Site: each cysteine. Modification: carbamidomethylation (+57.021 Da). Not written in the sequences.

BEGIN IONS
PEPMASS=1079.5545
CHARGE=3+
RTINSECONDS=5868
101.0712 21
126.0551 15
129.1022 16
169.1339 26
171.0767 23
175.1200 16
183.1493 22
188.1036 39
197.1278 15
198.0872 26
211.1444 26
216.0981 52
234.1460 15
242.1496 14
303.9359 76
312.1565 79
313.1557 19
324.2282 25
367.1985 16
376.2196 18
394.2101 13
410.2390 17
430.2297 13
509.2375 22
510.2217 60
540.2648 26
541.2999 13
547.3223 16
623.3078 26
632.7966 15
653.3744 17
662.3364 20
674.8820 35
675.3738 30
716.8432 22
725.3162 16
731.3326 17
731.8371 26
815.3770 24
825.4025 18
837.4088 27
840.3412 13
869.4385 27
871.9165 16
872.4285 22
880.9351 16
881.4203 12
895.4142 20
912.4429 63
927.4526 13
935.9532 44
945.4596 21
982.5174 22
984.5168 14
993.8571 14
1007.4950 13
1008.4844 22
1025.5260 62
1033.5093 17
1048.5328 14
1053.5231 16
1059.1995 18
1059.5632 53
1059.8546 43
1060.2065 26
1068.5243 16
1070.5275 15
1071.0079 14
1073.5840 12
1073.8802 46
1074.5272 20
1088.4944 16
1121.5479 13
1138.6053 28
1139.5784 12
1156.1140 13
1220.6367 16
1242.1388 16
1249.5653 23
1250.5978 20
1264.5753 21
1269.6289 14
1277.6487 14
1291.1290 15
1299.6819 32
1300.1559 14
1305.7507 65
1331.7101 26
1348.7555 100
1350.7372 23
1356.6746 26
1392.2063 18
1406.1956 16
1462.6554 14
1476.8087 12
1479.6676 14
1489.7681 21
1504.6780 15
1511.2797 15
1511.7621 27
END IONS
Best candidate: QSPVDIDTATAQHDPALQPLLISYDK[Carbamyl]AASK (prob. 40%)
Neutral mass: 3235.642 Da
Fragment ions:
- a1, 101.0712
- y1-H2O, 129.1022
- int PV-CO, 169.1339
- int PL-CO, 183.1493
- a2, 188.1036
- int PV, 197.1278
- b2-H2O, 198.0872
- int PL, 211.1444
- b2, 216.0981
- y2, 234.1460
- int LQ, 242.1496
- int PVD, 312.1565
- b3, 313.1557
- int PLL, 324.2282
- y4, 376.2196
- b4-H2O, 394.2101
- int PALQ, 410.2390
- b5-H2O, 509.2375
- b5-NH3, 510.2217
- int PVDID, 540.2648
- y5, 547.3223
- b6-NH3, 623.3078
- y6, 662.3364
- y12^2+, 674.8820
- b14-H2O^2+, 731.3326
- b14-NH3^2+, 731.8371
- b16-H2O^2+, 815.3770
- y7, 825.4025
- b17-H2O^2+, 871.9165
- b17-NH3^2+, 872.4285
- b17^2+, 880.9351
- y8-NH3, 895.4142
- y8, 912.4429
- b9, 927.4526
- b18-H2O^2+, 935.9532
- y9-NH3, 1008.4844
- y9, 1025.5260
- precursor-NH3^3+, 1073.8802
- y10, 1138.6053
- y12-NH3, 1331.7101
- y12, 1348.7555
- b14-NH3, 1462.6554
- y13, 1476.8087
- b14, 1479.6676
- y28^2+, 1511.2797

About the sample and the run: The sample was prepared from Mus musculus. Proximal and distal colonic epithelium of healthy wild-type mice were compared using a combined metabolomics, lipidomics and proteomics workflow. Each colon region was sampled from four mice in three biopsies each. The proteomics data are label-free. Recorded for this sample: genotype: wild type; health: healthy. Digestion was done with trypsin. The spectra come from Q Exactive HF-X, and fragmentation was by HCD.